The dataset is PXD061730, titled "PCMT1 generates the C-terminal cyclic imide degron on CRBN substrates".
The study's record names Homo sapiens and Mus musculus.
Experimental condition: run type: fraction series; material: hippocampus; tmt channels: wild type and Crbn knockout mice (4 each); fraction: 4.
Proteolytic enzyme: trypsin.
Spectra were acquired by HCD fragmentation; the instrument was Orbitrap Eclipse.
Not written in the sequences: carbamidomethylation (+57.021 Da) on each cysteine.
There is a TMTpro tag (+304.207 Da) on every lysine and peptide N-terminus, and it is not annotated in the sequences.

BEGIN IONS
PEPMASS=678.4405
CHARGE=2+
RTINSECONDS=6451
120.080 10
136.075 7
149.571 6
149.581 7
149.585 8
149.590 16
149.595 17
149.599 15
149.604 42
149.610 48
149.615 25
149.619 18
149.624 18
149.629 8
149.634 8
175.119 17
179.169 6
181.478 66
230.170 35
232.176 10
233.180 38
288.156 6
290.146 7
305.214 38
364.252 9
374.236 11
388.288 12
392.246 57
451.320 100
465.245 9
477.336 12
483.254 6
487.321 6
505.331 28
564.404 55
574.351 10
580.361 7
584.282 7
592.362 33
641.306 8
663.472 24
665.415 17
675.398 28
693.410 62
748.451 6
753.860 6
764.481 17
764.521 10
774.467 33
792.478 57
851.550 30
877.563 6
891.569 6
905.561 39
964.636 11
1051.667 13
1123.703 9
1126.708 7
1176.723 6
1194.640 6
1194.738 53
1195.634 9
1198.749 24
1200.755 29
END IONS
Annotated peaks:
- y1, 451.320
- y2, 564.404
- y3, 663.472
- y4, 764.521
- y5, 851.550
- y6, 964.636
- b1, 392.246
- b2, 505.331
- b3, 592.362
- b4, 693.410
- b5, 792.478
- b6, 905.561
- b2-H2O, 487.321
- b3-H2O, 574.351
- b4-H2O, 675.398
- b5-H2O, 774.467
- a1, 364.252
- a2, 477.336
- a4, 665.415
- a5, 764.481
- a6, 877.563
- int STV, 288.156
- intact tag, 305.214
Sequence: SLSTVLK
Confidence: 99%
Mods: only the fixed ones; Elemental formula: C49[13C]14H112N10[15N]4O17; Theoretical neutral mass: 1354.8681 Da; Observed mass: 1354.866 Da; Stretches of unproven order: none